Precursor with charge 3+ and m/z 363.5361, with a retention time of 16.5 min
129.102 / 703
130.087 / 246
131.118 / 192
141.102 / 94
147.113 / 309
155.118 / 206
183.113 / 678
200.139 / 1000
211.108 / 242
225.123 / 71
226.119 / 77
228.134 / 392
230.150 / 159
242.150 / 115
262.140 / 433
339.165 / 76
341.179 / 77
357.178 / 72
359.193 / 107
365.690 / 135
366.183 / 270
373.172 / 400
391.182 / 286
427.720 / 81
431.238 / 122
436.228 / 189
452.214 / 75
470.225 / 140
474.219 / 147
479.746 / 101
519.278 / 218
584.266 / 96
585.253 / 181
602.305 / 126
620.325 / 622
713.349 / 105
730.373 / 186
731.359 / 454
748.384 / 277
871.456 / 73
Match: LNLQTKEDK
Estimated confidence: 0.99
Could also be: none close
Mods: none
Elemental formula: C46H81N13O17
Monoisotopic mass: 1087.5873 Da
Bonds covered: 7 of 8
Precursor neutral mass: 1087.586 Da
Order taken from the database: L1-N2
Ion assignments:
129.102 / 703 "y1-H2O"
130.087 / 246 "y1-NH3"
131.118 / 192 "n/a"
141.102 / 94 "n/a"
147.113 / 309 "y1"
155.118 / 206 "n/a"
183.113 / 678 "n/a"
200.139 / 1000 "a2"
211.108 / 242 "b2-NH3"
225.123 / 71 "n/a"
226.119 / 77 "n/a"
228.134 / 392 "b2"
230.150 / 159 "internal TK"
242.150 / 115 "internal LQ"
262.140 / 433 "y2"
339.165 / 76 "n/a"
341.179 / 77 "internal TKE-H2O"
357.178 / 72 "n/a"
359.193 / 107 "internal TKE"
365.690 / 135 "y6-H2O 2+"
366.183 / 270 "y6-NH3 2+"
373.172 / 400 "y3-H2O"
391.182 / 286 "y3"
427.720 / 81 "n/a"
431.238 / 122 "y7 2+"
436.228 / 189 "n/a"
452.214 / 75 "n/a"
470.225 / 140 "n/a"
474.219 / 147 "internal TKED"
479.746 / 101 "y8-NH3 2+"
519.278 / 218 "y4"
584.266 / 96 "n/a"
585.253 / 181 "n/a"
602.305 / 126 "n/a"
620.325 / 622 "y5"
713.349 / 105 "n/a"
730.373 / 186 "y6-H2O"
731.359 / 454 "y6-NH3"
748.384 / 277 "y6"
871.456 / 73 "n/a"

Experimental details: Recorded for this sample: run type: standard. Fragmentation: HCD. The sample consists of synthetic peptides.